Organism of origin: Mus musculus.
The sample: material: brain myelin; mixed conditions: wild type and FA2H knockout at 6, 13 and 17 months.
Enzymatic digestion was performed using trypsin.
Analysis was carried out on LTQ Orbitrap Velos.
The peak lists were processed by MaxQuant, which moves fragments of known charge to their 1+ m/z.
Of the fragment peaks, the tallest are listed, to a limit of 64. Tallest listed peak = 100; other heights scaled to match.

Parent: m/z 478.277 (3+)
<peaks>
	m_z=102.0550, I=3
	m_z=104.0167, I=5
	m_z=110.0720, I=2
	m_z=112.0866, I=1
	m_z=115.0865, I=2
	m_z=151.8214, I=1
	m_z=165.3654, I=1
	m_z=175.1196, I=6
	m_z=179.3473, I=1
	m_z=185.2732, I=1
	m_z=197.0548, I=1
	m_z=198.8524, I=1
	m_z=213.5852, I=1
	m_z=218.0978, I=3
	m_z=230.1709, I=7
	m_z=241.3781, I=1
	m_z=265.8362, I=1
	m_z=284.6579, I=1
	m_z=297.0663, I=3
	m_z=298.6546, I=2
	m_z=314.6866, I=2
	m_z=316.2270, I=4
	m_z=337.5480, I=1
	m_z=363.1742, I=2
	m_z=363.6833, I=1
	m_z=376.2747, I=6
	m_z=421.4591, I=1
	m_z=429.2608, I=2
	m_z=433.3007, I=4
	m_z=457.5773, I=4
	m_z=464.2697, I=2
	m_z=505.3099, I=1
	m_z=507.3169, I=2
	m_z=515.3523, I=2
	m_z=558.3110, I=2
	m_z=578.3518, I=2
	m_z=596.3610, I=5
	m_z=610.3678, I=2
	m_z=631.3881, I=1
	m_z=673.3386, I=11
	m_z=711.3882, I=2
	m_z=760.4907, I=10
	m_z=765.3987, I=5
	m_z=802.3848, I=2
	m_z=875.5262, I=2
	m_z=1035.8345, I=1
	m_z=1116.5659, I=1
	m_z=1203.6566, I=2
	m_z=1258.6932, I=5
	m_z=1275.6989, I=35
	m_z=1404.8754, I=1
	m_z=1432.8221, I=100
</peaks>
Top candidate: (+229.16)-AQEDEVK(+229.16)R, confident
Molecular formula: C55[13C]8H107N15[15N]2O20
Matched intensity: 56%
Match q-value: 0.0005
Source protein: Sec1 family domain-containing protein 1 (Scfd1, Q8BRF7)
Location: 347-354
Order not shown by the fragments: A1-E3, V6-K7
Ions assigned:
102.0550	immonium E
112.0866	immonium R-NH3
175.1196	y1
230.1709	tag ion
316.2270	y3^2
515.3523	y2-NH3
558.3110	b3
673.3386	b4
760.4907	y4
802.3848	b5
875.5262	y5
1432.8221	p